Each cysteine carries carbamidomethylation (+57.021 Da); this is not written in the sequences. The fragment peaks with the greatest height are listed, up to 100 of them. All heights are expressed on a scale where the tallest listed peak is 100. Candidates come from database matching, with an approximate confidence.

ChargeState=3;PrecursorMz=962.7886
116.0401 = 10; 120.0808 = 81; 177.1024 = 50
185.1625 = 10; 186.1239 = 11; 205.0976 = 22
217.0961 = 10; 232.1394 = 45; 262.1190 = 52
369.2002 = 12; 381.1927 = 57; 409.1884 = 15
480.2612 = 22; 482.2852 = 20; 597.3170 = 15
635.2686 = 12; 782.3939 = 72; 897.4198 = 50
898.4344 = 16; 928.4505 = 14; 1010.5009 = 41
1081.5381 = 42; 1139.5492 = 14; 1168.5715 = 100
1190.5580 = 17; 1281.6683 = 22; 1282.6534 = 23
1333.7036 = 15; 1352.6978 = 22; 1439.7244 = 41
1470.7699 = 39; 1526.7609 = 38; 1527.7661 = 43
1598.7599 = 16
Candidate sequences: {"GFGFVTYTSAEEASSALSALDGQDLHGR": "near certain, 99%"}
Mods: none
Elemental formula: C125H188N34O45
Precursor error: -1.0 ppm
Explained intensity: 81%
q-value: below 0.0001
From protein: RRM domain-containing protein (ORRM4, A0A3Q7F0L2)
Residues: 82-109
Residues whose order the peaks leave open: G1-F2, V5-T6, Y7-A10, E11-A13, G22-Q23, G27-R28
Peak labels: 120.0808 -> immonium F; 177.1024 -> a2; 205.0976 -> b2; 232.1394 -> y2; 262.1190 -> b3; 369.2002 -> y3; 381.1927 -> a4; 409.1884 -> b4; 482.2852 -> y4; 597.3170 -> y5; 782.3939 -> y7; 897.4198 -> y8; 928.4505 -> y18^2+; 1010.5009 -> y9; 1081.5381 -> y10; 1139.5492 -> y22^2+; 1168.5715 -> y11; 1281.6683 -> y12; 1352.6978 -> y13; 1439.7244 -> y14; 1526.7609 -> y15; 1527.7661 -> y15 iso1

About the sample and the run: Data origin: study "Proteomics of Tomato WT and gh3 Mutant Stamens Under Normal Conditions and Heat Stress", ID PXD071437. The sample was sourced from Solanum lycopersicum. Experimental condition: strain: Micro-Tom; material: stamens from 10 mm floral buds. Proteolytic enzyme: trypsin. Acquisition was done on Q Exactive.